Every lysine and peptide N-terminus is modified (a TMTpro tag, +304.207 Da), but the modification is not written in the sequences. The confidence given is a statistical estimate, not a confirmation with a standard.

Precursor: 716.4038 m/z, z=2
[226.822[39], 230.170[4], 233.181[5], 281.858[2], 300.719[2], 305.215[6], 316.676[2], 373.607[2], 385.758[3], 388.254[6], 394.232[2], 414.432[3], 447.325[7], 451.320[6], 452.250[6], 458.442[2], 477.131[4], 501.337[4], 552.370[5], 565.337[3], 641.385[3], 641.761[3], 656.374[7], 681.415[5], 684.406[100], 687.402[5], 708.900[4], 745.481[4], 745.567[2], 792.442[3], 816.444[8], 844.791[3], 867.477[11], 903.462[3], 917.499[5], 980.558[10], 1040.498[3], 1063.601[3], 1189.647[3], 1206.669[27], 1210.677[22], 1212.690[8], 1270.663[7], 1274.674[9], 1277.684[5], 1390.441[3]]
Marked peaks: 305.215 = tag ion, 451.320 = y1, 452.250 = b1, 501.337 = b2-CH4SO, 552.370 = y2, 565.337 = b2, 681.415 = y3, 684.406 = precursor-CH4SO++, 687.402 = b4-CH4SO, 792.442 = y4-H2O, 816.444 = b5-CH4SO, 867.477 = y5, 917.499 = b6-CH4SO, 980.558 = y6
Peptide call: M(+15.99)IGEETK
Estimated probability: 90%
Formula: C49[13C]14H108N10[15N]4O20S | Bond coverage: 5 of 6 | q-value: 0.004 | Stretches of unproven order: G3-E4

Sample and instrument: Enzymatic digestion was performed using trypsin. MS used: Orbitrap Fusion Lumos.